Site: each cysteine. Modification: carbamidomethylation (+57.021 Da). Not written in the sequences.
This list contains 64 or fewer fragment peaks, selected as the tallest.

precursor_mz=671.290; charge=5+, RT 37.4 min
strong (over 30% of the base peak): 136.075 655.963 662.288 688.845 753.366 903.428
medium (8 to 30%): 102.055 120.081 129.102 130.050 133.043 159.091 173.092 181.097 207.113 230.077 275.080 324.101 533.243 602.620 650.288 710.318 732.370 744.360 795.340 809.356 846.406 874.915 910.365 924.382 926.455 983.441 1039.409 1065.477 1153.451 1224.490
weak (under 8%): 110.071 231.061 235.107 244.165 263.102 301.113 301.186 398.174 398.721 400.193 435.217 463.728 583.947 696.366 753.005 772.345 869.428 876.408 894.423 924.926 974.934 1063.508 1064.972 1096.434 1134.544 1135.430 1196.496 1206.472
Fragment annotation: [(102.055, "a1"), (110.071, "Imm-H"), (120.081, "Imm-F"), (129.102, "y1-H2O"), (130.050, "b1"), (133.043, "Imm-C(cam)"), (136.075, "Imm-Y"), (159.091, "Imm-W"), (207.113, "internal AY-CO"), (230.077, "internal DGG"), (231.061, "internal DD"), (235.107, "internal AY"), (244.165, "y2"), (263.102, "internal FD"), (275.080, "internal CGG"), (301.113, "internal DGGA"), (301.186, "y3"), (324.101, "internal YC"), (400.193, "b4"), (435.217, "y8²⁺"), (463.728, "y9²⁺"), (602.620, "y18³⁺"), (655.963, "y19³⁺"), (662.288, "b6"), (688.845, "y14²⁺"), (710.318, "y20³⁺"), (732.370, "y7"), (744.360, "y15-H2O²⁺"), (753.005, "y22³⁺"), (753.366, "y15²⁺"), (809.356, "b7"), (846.406, "y16²⁺"), (869.428, "y8"), (874.915, "y17²⁺"), (894.423, "y18-H2O²⁺"), (903.428, "y18²⁺"), (924.382, "b8"), (926.455, "y9"), (974.934, "y19-NH3²⁺"), (983.441, "y19²⁺"), (1039.409, "b9"), (1063.508, "y10"), (1064.972, "y20²⁺"), (1065.477, "y20²⁺+i"), (1096.434, "b10"), (1134.544, "y11"), (1153.451, "b11"), (1196.496, "a12"), (1206.472, "b12-H2O"), (1224.490, "b12")]
Candidates, best first:
1. (+42.01)-SGGRFDFDDGGAYCGGWEGGKAHGHGLCTGPK, probability 99%
Chemical formula: C143H202N44O47S2 | Theoretical neutral mass: 3351.4210 Da | Protein: Junctophilin-2 (JPH2, Q9BR39) | Protein positions: 2-33 | Organism: Homo sapiens | Stretches of unproven order: G2-R4, F5-D6, G19-K21, G26-T29, P31-K32

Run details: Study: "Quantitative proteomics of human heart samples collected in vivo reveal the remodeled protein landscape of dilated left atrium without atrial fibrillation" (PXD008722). organism=Homo sapiens. The sample: material: right atrium biopsy; clinical group: mitral valve regurgitation; fraction: 2. Digestion of the proteins employed trypsin. Spectra from Q Exactive, fragmentation method HCD.